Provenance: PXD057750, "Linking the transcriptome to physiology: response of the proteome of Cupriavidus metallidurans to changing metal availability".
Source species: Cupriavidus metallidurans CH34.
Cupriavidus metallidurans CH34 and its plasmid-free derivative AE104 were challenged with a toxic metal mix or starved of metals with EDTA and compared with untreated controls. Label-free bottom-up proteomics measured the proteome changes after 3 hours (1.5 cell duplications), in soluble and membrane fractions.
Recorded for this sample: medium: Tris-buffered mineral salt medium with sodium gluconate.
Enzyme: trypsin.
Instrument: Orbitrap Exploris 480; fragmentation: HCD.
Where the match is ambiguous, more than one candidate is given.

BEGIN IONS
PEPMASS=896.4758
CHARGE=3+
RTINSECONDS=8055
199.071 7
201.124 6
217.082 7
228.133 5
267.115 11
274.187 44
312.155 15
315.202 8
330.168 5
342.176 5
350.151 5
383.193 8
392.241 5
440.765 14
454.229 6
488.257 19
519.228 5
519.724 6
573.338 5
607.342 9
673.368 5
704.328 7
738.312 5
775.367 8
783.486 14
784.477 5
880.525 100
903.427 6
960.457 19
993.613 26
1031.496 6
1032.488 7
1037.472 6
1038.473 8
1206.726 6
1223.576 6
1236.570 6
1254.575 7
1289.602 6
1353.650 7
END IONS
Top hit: ESIAAWTEHTQVQNVLPPLAIDVR [90%]
Modified residues: none
Elemental formula: C120H191N33O37
Monoisotopic mass: 2686.4079 Da
Error: -0.9 ppm
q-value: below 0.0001
Species: Cupriavidus metallidurans
Observed mass: 2686.406 Da
Matched peaks: 199.071 (b2-H2O); 201.124 (internal SI); 217.082 (b2); 228.133 (internal QV); 274.187 (y2); 312.155 (b3-H2O); 330.168 (b3); 342.176 (internal VQN); 383.193 (b4-H2O); 392.241 (y7++); 440.765 (y8++); 454.229 (b5-H2O); 573.338 (y5); 783.486 (y7); 880.525 (y8); 993.613 (y9); 1206.726 (y11); 1236.570 (b11-H2O); 1254.575 (b11); 1353.650 (b12)